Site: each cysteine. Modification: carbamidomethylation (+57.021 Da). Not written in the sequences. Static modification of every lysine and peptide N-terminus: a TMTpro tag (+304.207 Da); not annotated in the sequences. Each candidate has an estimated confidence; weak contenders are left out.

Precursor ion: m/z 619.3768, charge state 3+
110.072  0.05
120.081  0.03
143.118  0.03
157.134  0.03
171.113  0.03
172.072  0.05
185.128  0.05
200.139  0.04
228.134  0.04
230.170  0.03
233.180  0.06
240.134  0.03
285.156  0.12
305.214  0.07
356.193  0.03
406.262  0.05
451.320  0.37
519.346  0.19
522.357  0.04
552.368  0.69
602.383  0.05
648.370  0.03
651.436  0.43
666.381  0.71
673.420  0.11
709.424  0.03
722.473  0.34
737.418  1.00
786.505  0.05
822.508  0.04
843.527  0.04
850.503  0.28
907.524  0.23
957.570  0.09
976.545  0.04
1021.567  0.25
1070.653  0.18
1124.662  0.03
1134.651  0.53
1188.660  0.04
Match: TLM[Oxidation]ALGNLAVTK
Conf.: near certain
Share of listed intensity explained: 95%
Bond coverage: 11 of 11
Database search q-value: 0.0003
Protein's organism: Python bivittatus
Neutral mass: 1855.109 Da
Ions assigned: 451.32 (y1) | 552.37 (y2) | 651.44 (y3) | 722.47 (y4) | 406.26 (b1) | 519.35 (b2) | 666.38 (b3) | 737.42 (b4) | 850.50 (b5) | 907.52 (b6) | 1021.57 (b7) | 1134.65 (b8) | 602.38 (b3-CH4SO) | 648.37 (b3-H2O) | 673.42 (b4-CH4SO) | 786.51 (b5-CH4SO) | 843.53 (b6-CH4SO) | 957.57 (b7-CH4SO) | 1070.65 (b8-CH4SO) | 1188.66 (b9-NH3) | 709.42 (a4) | 822.51 (a5) | 143.12 (int. LG-CO) | 157.13 (int. AL-CO) | 171.11 (int. LG) | 172.07 (int. GN) | 185.13 (int. AL) | 200.14 (int. NL-CO) | 228.13 (int. NL) | 285.16 (int. LGN) | 356.19 (int. ALGN) | 305.21 (cleaved tag)

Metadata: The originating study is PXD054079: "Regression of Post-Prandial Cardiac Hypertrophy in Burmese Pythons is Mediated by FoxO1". The sample analysed here came from Python bivittatus. Digestion protease: trypsin. The instrument in this experiment was Q Exactive HF-X. Fragments with a clear isotope pattern were recalculated as singly charged ions.